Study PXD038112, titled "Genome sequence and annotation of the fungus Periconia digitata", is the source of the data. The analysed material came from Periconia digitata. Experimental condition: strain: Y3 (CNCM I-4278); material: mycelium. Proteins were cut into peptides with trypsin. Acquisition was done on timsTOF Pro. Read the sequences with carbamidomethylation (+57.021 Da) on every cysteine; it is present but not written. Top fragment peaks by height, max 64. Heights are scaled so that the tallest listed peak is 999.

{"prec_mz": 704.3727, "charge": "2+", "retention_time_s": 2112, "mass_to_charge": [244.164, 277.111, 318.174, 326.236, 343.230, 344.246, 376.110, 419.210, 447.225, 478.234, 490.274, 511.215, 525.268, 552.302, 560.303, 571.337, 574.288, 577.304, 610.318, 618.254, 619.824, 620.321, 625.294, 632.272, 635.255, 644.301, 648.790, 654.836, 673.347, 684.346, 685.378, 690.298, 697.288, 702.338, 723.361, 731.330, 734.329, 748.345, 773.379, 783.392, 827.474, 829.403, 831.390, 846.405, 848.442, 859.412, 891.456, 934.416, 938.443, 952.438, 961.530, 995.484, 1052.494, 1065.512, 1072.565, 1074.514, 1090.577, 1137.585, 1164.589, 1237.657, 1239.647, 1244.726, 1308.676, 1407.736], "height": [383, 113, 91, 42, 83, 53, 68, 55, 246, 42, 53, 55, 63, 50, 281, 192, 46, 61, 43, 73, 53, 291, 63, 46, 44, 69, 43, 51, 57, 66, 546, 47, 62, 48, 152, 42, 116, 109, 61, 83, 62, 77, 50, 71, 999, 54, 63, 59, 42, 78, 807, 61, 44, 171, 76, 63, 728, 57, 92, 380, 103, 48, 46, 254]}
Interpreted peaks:
  244.164 y2
  318.174 b3
  343.230 y3
  447.225 b4
  560.303 b5
  571.337 y5
  610.318 y10-H2O++
  654.836 y11++
  685.378 y6
  723.361 b6
  848.442 y7
  934.416 b8-H2O
  952.438 b8
  961.530 y8
  1065.512 b9
  1072.565 y9-H2O
  1090.577 y9
  1164.589 b10
  1237.657 y10
  1308.676 y11
  1407.736 precursor
Sequence: VAFELYNDIVPK
Est. probability: 99%
Modifications: none
Calculated monoisotopic mass: 1406.7446 Da
Matched intensity: 67%
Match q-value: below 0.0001
From protein: peptidylprolyl isomerase (PDIGIT_LOCUS15619, A0A9W4XZF4)
Location: 48-59